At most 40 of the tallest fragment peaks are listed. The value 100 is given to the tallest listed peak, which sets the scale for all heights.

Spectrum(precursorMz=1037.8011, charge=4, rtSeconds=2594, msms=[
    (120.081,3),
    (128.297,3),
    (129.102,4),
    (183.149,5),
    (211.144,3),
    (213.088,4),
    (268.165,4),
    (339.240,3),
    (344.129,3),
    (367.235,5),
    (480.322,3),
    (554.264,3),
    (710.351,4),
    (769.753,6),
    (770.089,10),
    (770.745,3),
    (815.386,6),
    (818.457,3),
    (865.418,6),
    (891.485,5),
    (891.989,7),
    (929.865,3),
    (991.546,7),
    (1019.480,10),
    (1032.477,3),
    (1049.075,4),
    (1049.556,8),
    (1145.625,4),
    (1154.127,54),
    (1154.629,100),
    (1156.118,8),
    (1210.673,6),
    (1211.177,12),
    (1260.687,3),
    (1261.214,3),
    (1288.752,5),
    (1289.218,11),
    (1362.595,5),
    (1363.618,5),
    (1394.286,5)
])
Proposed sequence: GFATGDENKVPDMPIGVIPIDSIFSPVTRVKYSVQNTR (about even, 60%)
Peak identities: y20 2+ isotope 1154.629, y20 2+ 1154.127, y21 2+ isotope 1211.177, b10 1019.480, y20 3+ isotope 770.089, y17 2+ 991.546, y15 2+ isotope 891.989, b16 2+ 815.386, y20 3+ 769.753, y21 2+ 1210.673, y15 2+ 891.485, b13 1362.595, int. PIGV 367.235, int. PIG 268.165, y20-NH3 2+ 1145.625, int. PDM 344.129, int. PDMPI 554.264, imm. F 120.081, int. PIGVI 480.322

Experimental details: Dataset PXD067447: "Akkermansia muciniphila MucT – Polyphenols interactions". Species sampled: Akkermansia muciniphila ATCC BAA-835. Experimental condition: strain: MucT (ATCC BAA-835); material: cells; medium: basal medium; treatment: vehicle control; time: 12 h. The digestion used trypsin. How were the spectra acquired? On Orbitrap Exploris 480, using HCD.